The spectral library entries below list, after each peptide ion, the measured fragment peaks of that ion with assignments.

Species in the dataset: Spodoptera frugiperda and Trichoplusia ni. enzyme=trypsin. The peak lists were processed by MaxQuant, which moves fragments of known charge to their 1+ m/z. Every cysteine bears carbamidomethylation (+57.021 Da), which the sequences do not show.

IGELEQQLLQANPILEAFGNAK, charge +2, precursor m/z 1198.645
(120.081;10) [imm(F)]
(129.102;9) [y(1)-H2O]
(147.113;9) [y(1)]
(171.113;16) [b(2)]
(183.149;10) [PI-CO internal]
(187.071;23) [GE internal]
(211.144;10) [PI internal]
(218.149;16) [y(2)]
(240.097;24) [EQ-H2O internal]
(242.150;15) [QL internal]
(243.133;33) [EL internal]
(257.125;20) [QQ internal]
(258.108;11) [EQ internal]
(300.155;75) [b(3)]
(325.187;12) [NPI internal]
(332.192;13) [y(3)]
(353.179;32) [LEQ-H2O internal]
(355.234;10) [QLL internal]
(368.156;19) [EQQ-H2O internal]
(370.209;9) [QQL internal]
(371.190;21) [LEQ internal]
(386.166;14) [EQQ internal]
(389.214;51) [y(4)]
(411.187;16)
(413.241;16) [b(4)]
(429.198;25) [GELE internal]
(438.273;8) [NPIL internal]
(453.271;11) [PILE internal]
(466.265;16)
(479.253;9)
(481.240;10)
(482.226;11)
(483.291;10) [QQLL internal]
(499.251;18) [LEQQ internal]
(507.257;8)
(524.267;16) [b(5)-H2O]
(536.284;50) [y(5)]
(539.248;11)
(542.281;14) [b(5)]
(557.258;14)
(567.315;8)
(607.320;64) [y(6)]
(612.335;11)
(638.353;10)
(652.333;12) [b(6)-H2O]
(670.343;15) [b(6)]
(671.366;8)
(685.317;11)
(718.349;10) [y(7)-H2O]
(736.361;46) [y(7)]
(780.383;20) [b(7)-H2O]
(798.397;34) [b(7)]
(849.446;49) [y(8)]
(894.464;11) [b(8)-NH3]
(911.481;41) [b(8)]
(1042.561;8) [y(10)-NH3]
(1059.583;100) [y(10)]
(1135.545;23)
(1173.624;48) [y(11)]
(1244.662;52) [y(12)]
(1355.693;24) [y(13)-NH3]
(1372.719;34) [y(13)]
(1485.803;50) [y(14)]
(1598.886;21) [y(15)]
Posterior probability: 99%

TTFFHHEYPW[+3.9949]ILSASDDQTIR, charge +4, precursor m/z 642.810
(110.072;19) [imm(H)]
(115.087;20)
(120.081;100) [imm(F)]
(129.102;11)
(130.086;14)
(131.082;9) [SA-CO internal]
(136.076;18) [imm(Y)]
(146.060;21)
(147.113;10)
(155.081;6)
(159.077;8) [SA internal]
(169.134;9)
(173.129;10) [LS-CO internal]
(174.055;20)
(175.107;7) [a(2)]
(175.119;24) [y(1)]
(182.081;6)
(183.149;9)
(187.108;7)
(199.180;22) [IL-CO internal]
(201.123;12) [LS internal]
(203.103;8) [b(2)]
(207.112;8)
(211.144;11)
(219.149;21)
(227.175;29) [IL internal]
(228.134;8)
(235.107;22)
(241.133;6)
(247.144;8)
(263.103;8)
(267.150;20)
(269.111;10)
(279.134;17)
(288.134;29) [PW[+3.9949] internal]
(362.171;28)
(389.251;9) [y(3)]
(401.218;9) [PW[+3.9949]I internal]
(416.184;11)
(517.310;20) [y(4)]
(585.362;8)
(632.335;21) [y(5)]
(740.343;7)
(747.362;15) [y(6)]
(817.431;6)
(831.391;8)
(832.395;13) [b(13)++]
(833.394;15)
(834.395;47) [y(7)]
(861.361;6)
(900.395;11) [b(7)]
(905.432;14) [y(8)]
(962.431;8)
(992.463;27) [y(9)]
(1061.482;7)
(1063.468;56) [b(8)]
(1160.520;8) [b(9)]
(1177.542;29)
(1259.610;16)
(1316.626;14)
(1332.674;12)
(1350.587;26) [b(10)]
(1403.708;11)
(1463.681;10) [b(11)]
Posterior probability: 90%